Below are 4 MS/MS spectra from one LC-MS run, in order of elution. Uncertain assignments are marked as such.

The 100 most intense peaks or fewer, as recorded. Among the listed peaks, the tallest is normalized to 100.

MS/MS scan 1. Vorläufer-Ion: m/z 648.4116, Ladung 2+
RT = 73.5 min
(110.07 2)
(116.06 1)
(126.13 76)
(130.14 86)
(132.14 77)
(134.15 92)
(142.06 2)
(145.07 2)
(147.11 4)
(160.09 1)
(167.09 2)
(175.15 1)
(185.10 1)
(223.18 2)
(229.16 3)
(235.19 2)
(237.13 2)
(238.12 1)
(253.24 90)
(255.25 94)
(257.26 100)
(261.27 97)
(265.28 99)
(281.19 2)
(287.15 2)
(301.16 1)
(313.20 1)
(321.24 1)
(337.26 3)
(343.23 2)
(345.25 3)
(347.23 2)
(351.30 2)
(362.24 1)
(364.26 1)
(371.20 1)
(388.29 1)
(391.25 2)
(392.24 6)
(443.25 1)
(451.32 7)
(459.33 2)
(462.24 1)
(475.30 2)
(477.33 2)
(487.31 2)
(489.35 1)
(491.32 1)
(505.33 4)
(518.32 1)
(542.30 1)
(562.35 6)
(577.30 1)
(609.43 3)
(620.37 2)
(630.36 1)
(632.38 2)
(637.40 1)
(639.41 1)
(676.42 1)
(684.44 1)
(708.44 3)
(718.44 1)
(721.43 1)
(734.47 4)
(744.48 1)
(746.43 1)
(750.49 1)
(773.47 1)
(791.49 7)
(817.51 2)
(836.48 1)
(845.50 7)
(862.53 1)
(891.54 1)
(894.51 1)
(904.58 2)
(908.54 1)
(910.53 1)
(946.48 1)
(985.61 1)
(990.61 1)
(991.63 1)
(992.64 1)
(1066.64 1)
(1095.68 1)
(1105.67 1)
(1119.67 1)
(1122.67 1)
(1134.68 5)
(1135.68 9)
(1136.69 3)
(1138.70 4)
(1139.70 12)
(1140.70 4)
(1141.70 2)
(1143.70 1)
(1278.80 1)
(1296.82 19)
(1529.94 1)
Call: (tmtpro)-SLGSPVK(tmtpro)
Match confidence: 70%
Other contenders: (tmtpro)-SIGSPVK(tmtpro) (20%)
These differ only by I and L, which have the same mass.
Ions assigned under the best match: [(126.13, "reporter ion"), (130.14, "reporter ion"), (132.14, "reporter ion"), (134.15, "reporter ion"), (392.24, "b1"), (451.32, "y1"), (477.33, "a2"), (487.31, "b2-H2O"), (505.33, "b2"), (562.35, "b3"), (639.41, "parent-H2O++"), (718.44, "a5"), (734.47, "y4"), (746.43, "b5"), (791.49, "y5"), (817.51, "a6"), (845.50, "b6"), (904.58, "y6")]

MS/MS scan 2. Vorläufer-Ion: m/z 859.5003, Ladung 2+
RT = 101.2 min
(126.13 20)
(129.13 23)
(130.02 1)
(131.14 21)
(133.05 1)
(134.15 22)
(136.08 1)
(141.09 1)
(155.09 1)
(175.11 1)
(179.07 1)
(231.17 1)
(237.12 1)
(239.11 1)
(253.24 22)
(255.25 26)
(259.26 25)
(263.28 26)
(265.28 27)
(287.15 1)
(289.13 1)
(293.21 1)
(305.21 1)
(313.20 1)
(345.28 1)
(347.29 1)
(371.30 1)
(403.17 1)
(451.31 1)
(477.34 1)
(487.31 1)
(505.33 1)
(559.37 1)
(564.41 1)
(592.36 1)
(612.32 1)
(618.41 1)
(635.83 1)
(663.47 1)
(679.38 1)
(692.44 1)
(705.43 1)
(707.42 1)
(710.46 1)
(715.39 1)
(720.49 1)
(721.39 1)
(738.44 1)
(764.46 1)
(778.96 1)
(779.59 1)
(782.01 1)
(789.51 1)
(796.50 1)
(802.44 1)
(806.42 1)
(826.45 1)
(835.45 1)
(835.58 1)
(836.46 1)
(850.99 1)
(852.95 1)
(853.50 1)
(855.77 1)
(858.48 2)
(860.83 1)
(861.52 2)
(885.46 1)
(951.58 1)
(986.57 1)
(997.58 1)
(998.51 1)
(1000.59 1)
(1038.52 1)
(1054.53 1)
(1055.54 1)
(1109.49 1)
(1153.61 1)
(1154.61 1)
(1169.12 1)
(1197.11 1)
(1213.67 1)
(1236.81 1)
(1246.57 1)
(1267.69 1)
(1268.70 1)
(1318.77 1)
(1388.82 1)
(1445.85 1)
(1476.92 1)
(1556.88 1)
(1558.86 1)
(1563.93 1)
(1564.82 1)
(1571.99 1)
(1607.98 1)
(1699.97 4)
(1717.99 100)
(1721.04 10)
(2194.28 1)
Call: (tmtpro)-SLSENYGVLK(tmtpro)
Match confidence: 90%
Other contenders: none in contention
Elemental formula: C65[13C]14H130N14[15N]4O23; Monoisotopic mass: 1716.9907 Da
Ions assigned: [(126.13, "reporter ion"), (129.13, "reporter ion"), (131.14, "reporter ion"), (134.15, "reporter ion"), (136.08, "Imm-Y"), (451.31, "y1"), (477.34, "a2"), (505.33, "b2"), (564.41, "y2"), (592.36, "b3"), (663.47, "y3"), (720.49, "y4"), (721.39, "b4"), (835.45, "b5"), (836.46, "b5 isotope"), (850.99, "parent-NH3++"), (997.58, "y6"), (998.51, "b6"), (1038.52, "b7-NH3"), (1213.67, "y8"), (1267.69, "b9"), (1268.70, "b9 isotope"), (1717.99, "parent")]

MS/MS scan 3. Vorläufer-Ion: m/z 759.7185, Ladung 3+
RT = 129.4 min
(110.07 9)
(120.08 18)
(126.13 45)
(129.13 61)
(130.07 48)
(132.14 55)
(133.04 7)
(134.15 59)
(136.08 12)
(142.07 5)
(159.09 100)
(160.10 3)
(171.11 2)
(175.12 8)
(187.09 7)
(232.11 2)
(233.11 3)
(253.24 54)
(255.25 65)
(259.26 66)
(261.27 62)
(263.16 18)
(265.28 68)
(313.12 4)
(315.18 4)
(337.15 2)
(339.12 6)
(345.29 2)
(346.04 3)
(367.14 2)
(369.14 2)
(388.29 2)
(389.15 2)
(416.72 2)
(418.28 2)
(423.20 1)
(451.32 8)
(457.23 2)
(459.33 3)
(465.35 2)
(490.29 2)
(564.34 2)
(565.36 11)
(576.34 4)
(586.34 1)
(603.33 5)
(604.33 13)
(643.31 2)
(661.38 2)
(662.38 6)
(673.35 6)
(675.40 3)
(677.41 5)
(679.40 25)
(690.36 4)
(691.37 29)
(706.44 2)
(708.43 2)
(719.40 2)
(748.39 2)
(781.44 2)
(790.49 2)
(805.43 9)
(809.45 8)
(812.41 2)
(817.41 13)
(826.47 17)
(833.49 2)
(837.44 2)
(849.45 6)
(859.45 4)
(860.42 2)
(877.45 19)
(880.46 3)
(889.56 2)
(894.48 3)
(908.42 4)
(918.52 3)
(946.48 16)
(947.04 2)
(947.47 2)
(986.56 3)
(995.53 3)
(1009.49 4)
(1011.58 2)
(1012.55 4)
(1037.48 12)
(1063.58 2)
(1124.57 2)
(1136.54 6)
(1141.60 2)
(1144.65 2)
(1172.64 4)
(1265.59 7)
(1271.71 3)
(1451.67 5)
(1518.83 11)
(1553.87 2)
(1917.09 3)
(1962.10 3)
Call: (tmtpro)-NANSWC(cam)VEWFNNK(tmtpro)
Match confidence: 99%
Other contenders: none in contention
Elemental formula: C90[13C]14H151N23[15N]4O28S; Monoisotopic mass: 2276.1294 Da
Ions assigned: [(120.08, "Imm-F"), (126.13, "reporter ion"), (129.13, "reporter ion"), (132.14, "reporter ion"), (133.04, "Imm-C(cam)"), (134.15, "reporter ion"), (159.09, "Imm-W"), (160.10, "Imm-W isotope"), (389.15, "internal C(cam)VE"), (451.32, "y1"), (490.29, "b2"), (565.36, "y2"), (576.34, "a3"), (604.33, "b3"), (662.38, "y3-NH3"), (673.35, "b4-H2O"), (679.40, "y3"), (691.37, "b4"), (809.45, "y4-NH3"), (826.47, "y4"), (849.45, "a5"), (860.42, "b5-NH3"), (877.45, "b5"), (995.53, "y5-NH3"), (1012.55, "y5"), (1037.48, "b6"), (1124.57, "y6-NH3"), (1136.54, "b7"), (1141.60, "y6"), (1265.59, "b8"), (1451.67, "b9")]

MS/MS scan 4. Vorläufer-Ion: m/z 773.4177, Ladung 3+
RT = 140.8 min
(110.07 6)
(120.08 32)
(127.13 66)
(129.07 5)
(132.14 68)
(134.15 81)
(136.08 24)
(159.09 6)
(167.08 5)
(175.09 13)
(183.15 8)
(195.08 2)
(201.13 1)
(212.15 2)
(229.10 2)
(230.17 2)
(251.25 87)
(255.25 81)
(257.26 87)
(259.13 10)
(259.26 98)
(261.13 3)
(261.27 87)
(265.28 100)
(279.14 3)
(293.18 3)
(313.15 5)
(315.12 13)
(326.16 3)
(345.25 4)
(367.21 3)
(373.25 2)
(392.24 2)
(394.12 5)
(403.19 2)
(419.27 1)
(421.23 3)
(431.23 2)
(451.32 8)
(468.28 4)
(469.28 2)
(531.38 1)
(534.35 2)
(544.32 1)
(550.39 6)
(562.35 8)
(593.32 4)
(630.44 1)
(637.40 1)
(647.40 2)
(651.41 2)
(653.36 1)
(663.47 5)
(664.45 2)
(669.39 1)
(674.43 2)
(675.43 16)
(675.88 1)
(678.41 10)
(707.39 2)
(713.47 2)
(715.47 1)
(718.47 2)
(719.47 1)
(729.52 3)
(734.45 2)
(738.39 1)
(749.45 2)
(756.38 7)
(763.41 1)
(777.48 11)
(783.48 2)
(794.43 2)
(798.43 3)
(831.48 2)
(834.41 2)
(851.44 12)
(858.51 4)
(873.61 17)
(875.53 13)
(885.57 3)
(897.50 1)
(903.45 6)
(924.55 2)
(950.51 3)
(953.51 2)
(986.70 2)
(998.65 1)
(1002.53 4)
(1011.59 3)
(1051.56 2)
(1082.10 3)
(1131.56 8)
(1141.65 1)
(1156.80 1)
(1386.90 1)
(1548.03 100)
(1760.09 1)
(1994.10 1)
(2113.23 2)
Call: (tmtpro)-YPLVFSQQTVGSYLQQR
Match confidence: 90%
Other contenders: none in contention
Elemental formula: C100[13C]7H165N25[15N]2O30; Monoisotopic mass: 2317.2391 Da
Ions assigned: [(120.08, "Imm-F"), (127.13, "reporter ion"), (132.14, "reporter ion"), (134.15, "reporter ion"), (136.08, "Imm-Y"), (431.23, "y3"), (468.28, "b1"), (544.32, "y4"), (678.41, "b3"), (707.39, "y5"), (777.48, "b4"), (794.43, "y6"), (834.41, "y7-NH3"), (851.44, "y7"), (924.55, "b5"), (950.51, "y8"), (1011.59, "b6"), (1051.56, "y9")]

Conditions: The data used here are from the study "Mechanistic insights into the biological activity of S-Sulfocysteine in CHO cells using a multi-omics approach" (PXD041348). Species: Cricetulus griseus. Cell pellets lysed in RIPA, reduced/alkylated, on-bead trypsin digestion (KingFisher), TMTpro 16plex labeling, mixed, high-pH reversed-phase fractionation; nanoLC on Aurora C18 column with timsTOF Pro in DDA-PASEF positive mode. Sample conditions: run type: fraction series; strain: CHO-K1 GS; material: cells; extract: tryptic peptides, high pH reversed-phase fraction; fraction: fraction 4. The sample was digested using trypsin. Measured on timsTOF Pro.